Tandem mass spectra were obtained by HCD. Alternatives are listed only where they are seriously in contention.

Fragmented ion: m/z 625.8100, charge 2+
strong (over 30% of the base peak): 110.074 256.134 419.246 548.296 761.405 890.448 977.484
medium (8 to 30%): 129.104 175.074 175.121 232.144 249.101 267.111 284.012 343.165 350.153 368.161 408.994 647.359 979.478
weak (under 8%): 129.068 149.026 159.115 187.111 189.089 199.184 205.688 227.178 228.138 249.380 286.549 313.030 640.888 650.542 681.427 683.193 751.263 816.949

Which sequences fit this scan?
- SSVSENVEPFR	secure

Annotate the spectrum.
- 977.484: y(8)
- 419.246: y(3)
- 256.134: b(3)-H2O
- 548.296: y(4)
- 761.405: y(6)
- 890.448: y(7)
- 647.359: y(5)
- 175.074: b(2)
- 175.121: y(1)
- 343.165: b(4)-H2O
- 187.111: internal-SV
- 159.115: internal-SV-CO